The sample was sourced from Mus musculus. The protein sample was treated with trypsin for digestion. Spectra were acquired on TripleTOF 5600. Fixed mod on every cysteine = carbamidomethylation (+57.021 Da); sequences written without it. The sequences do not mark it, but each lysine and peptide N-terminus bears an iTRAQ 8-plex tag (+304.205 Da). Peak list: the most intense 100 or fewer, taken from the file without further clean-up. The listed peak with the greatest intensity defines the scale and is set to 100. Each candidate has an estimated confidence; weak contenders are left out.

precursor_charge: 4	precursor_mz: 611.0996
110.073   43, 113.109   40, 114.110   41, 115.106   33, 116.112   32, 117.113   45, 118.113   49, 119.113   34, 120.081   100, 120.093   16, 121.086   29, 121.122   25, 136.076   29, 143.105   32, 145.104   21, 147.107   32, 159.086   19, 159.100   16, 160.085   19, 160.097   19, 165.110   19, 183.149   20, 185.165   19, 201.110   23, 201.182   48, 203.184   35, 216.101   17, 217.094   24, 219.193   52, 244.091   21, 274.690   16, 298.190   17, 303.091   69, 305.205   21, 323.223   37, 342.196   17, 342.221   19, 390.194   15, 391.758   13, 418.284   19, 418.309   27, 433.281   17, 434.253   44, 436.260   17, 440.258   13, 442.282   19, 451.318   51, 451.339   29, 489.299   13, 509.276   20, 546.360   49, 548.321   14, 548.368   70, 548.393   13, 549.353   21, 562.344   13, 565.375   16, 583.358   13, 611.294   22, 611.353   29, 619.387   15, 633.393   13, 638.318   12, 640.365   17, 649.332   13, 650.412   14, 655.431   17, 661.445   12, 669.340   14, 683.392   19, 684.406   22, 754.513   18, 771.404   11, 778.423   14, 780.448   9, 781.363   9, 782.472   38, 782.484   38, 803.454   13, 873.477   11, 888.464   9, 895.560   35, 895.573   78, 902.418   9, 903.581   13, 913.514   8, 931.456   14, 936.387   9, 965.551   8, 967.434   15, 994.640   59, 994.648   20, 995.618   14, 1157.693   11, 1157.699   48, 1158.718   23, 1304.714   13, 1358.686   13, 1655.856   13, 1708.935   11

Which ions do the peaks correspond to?
* 110.073 = imm H
* 113.109 = tag reporter
* 114.110 = tag reporter
* 115.106 = tag reporter
* 116.112 = tag reporter
* 117.113 = tag reporter
* 118.113 = tag reporter
* 119.113 = tag reporter
* 121.122 = tag reporter
* 136.076 = imm Y
* 274.690 = y2 2+
* 451.318 = y1
* 489.299 = b6-NH3 2+
* 546.360 = b2
* 548.368 = y2
* 655.431 = a3
* 782.484 = b4
* 895.560 = b5
* 994.640 = b6
* 1157.699 = b7

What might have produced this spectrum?
LQHVLVYFFQNEAPK 0.99